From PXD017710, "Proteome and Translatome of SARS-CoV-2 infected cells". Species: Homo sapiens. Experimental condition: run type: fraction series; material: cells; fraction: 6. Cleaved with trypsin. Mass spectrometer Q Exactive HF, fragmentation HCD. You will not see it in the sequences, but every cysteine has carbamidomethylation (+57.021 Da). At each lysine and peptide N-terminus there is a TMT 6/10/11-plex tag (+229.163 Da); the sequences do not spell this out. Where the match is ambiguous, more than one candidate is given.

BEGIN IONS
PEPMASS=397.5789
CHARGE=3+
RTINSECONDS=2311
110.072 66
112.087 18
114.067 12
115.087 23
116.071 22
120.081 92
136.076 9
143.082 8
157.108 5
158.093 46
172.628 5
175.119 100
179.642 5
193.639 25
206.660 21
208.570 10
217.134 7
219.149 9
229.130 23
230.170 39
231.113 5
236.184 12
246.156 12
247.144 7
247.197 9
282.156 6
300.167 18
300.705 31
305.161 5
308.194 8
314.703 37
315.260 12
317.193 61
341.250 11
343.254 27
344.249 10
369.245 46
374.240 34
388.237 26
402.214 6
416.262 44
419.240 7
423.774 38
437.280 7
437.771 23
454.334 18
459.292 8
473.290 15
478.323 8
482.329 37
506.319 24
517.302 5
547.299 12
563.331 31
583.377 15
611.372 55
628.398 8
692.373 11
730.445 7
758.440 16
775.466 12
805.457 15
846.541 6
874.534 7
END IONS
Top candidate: RLEFVAAR, probability 0.99
PTMs: only the fixed ones; Calculated mass: 1189.7134 Da; Error: +1.2 ppm; Matched intensity: 61%; Backbone bonds with an ion: 7 of 7; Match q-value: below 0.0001; From protein: Poliovirus receptor (PVR, P15151); Residues: 91-98; Precursor neutral mass: 1189.715 Da; Order not shown by the fragments: none
Assigned peaks:
112.087 → R-NH3 immonium
115.087 → int(AA-CO)
120.081 → F immonium
143.082 → int(AA)
157.108 → y1-H2O
158.093 → y1-NH3
175.119 → y1
193.639 → b1++
219.149 → int(FV-CO)
229.130 → y2-NH3
230.170 → intact tag
246.156 → y2
247.144 → int(FV)
300.167 → y3-NH3
314.703 → b3++
317.193 → y3
388.237 → b4++
416.262 → y4
437.771 → b5++
473.290 → b6++
482.329 → b2-NH3
563.331 → y5
611.372 → b3-NH3
628.398 → b3
692.373 → y6
758.440 → b4-NH3
775.466 → b4
805.457 → y7
846.541 → a5
874.534 → b5